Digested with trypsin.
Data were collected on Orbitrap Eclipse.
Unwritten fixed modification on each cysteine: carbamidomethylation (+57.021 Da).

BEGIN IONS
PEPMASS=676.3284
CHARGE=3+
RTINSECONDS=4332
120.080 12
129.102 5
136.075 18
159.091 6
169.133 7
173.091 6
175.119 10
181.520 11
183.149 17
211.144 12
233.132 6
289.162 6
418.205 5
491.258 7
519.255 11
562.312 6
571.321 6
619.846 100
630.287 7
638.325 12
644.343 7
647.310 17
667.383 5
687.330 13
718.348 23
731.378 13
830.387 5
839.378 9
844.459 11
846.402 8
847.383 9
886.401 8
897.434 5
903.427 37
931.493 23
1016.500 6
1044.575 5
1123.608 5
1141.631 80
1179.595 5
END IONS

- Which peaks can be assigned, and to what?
  175.119: y1 +R
289.162: y2 +N
418.205: y3 +E
519.255: y4 +T
647.310: y5 +Q
718.348: y6 +A
846.402: y7 +Q
903.427: y8 +G
1016.500: y9 +L
1179.595: y10 +Y
173.091: b2 +AT
630.287: b6
886.401: y8-NH3
830.387: b8-H2O
120.080: immonium F
136.075: immonium Y

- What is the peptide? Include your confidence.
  {"ATPVCTFAYLGQAQTENR": "almost certain"}

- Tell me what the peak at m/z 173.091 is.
  For m/z 173.091, the assignment is b2: the first 2 residues (AT), charge 1+.

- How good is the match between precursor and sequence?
  The calculated m/z equals 676.3266; accordingly, the error equals +2.7 ppm.

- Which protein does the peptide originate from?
  Kelch repeat-containing protein (TGME49_321420, S8FEK9), residues 391 to 408.